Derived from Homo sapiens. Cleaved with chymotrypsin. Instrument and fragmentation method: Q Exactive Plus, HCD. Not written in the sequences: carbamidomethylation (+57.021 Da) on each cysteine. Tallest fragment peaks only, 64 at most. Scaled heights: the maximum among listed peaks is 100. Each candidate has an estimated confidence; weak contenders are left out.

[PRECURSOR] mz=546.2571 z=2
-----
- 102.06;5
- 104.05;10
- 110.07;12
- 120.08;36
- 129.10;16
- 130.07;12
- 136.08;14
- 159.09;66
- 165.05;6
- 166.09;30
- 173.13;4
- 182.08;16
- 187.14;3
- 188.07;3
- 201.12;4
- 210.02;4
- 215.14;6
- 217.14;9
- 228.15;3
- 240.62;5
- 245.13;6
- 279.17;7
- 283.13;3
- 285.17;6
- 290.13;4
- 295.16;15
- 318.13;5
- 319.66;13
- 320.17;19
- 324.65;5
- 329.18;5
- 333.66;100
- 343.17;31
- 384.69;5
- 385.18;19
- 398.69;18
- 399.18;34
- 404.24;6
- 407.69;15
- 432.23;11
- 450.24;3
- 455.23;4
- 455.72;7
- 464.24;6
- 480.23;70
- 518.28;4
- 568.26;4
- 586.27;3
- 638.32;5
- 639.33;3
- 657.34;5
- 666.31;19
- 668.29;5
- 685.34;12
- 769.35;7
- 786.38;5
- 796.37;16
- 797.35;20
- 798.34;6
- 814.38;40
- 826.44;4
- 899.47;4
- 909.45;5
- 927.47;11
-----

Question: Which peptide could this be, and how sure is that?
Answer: RADHWMLY
ID confidence: secure, 99%

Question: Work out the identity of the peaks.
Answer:
104.05  imm M
110.07  imm H
136.08  imm Y
159.09  imm W
182.08  y1
217.14  ML-CO internal
228.15  b2
240.62  b4++
245.13  ML internal
290.13  WM-CO internal
295.16  y2
318.13  WM internal
324.65  b5-H2O++
333.66  b5++
343.17  b3
399.18  b6++
455.72  b7++
480.23  b4
638.32  a5
666.31  b5
797.35  b6

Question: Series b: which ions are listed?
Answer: b2, b3, b4, b5, b6 and b7.

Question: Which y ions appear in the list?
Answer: y1 and y2.